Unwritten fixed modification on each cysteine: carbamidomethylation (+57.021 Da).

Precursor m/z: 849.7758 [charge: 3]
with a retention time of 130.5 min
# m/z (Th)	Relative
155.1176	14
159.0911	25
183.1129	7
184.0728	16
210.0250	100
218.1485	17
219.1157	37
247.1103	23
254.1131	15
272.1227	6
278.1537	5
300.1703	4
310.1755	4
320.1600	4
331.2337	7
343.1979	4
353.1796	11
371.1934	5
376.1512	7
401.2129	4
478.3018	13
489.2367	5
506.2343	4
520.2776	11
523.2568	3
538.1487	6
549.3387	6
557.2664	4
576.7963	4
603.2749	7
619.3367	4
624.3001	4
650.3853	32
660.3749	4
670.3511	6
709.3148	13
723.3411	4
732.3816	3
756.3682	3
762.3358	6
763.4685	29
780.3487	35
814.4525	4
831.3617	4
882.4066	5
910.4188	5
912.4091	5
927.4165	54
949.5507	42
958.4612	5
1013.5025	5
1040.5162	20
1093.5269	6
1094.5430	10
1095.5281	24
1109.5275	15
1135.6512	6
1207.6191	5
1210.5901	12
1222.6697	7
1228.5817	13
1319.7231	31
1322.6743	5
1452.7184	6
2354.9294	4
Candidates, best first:
1) KTDGSYGAFLSTPSSVWLTAFIAK	secure, 99%
Modifications: none
Chemical formula: C119H179N27O35
Monoisotopic mass: 2546.3057 Da
Bonds covered: 15 of 23
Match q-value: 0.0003
Neutral mass: 2546.306 Da
Order taken from the database: K1-S5, Y6-G7, S11-T12, S15-V16, A23-K24
Fragment assignments:
159.09,immonium W
218.15,y2
254.11,internal PSS-H2O
272.12,internal PSS
300.17,internal WL
320.16,internal TAF
331.23,y3
371.19,internal PSSV
478.30,y4
489.24,b5
549.34,y5
650.39,y6
660.37,y12 2+
670.35,internal PSSVWL
709.31,b7
762.34,b8-H2O
763.47,y7
780.35,b8
927.42,b9
949.55,y8
1040.52,b10
1109.53,b11-H2O
1135.65,y10
1222.67,y11
1228.58,b12
1319.72,y12

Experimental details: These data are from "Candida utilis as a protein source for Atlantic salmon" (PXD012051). The biological source of the sample is Salmo salar. Experimental condition: material: blood plasma. Digested with trypsin. Analysis was carried out on Q Exactive.